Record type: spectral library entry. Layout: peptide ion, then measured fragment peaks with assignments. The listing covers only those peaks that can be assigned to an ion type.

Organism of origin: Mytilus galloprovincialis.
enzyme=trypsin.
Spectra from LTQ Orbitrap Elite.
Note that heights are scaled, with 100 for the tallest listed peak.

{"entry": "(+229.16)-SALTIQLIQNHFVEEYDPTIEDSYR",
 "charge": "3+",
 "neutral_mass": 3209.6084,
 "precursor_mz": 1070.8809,
 "mz_array": [101.070,110.071,120.080,136.075,175.119,230.169,242.150,317.201,380.167,388.239,425.214,501.323,540.241,556.264,584.359,602.372,669.283,687.459,715.453,843.513,956.597,980.468,1516.648,1762.786],
 "intensity_array": [6.1,42.4,6.7,5.5,7.1,7.0,4.0,7.0,6.0,7.2,18.1,9.1,8.7,4.8,6.4,39.8,4.9,4.9,21.5,58.6,28.1,100.0,11.6,7.2],
 "annotation": ["Q immonium","H immonium","F immonium","Y immonium","y1","intact tag","internal-IQ","b1","internal-QNH","b2","y3","b3","y4","internal-PTIED","b4-H2O","b4","y5","a5","b5","b6","b7","y8","y12","y14"]}
ID confidence: very high

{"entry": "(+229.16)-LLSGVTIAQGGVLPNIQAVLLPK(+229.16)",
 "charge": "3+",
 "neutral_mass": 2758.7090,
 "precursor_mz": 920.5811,
 "mz_array": [101.071,200.103,212.104,230.171,243.109,299.171,325.187,343.255,356.194,376.277,453.247,456.341,473.329,543.372,586.412,600.392,671.466,699.456,782.500,800.511,869.607,895.584,913.593,984.631,1226.730],
 "intensity_array": [7.2,8.0,40.0,22.1,7.9,5.6,21.8,6.9,5.4,15.2,5.6,6.5,100.0,13.0,32.7,13.8,7.5,31.2,20.8,88.0,7.6,19.4,26.0,36.7,28.3],
 "annotation": ["Q immonium","internal-AQ","internal-PN","intact tag","internal-QGG","internal-QAV","internal-LPN","b1","internal-NIQ","y1","internal-PNIQ","b2","y2","b3","y3","b4","a5","b5","b6-H2O","b6","y6","b7-H2O","b7","b8","b11"]}
ID confidence: very high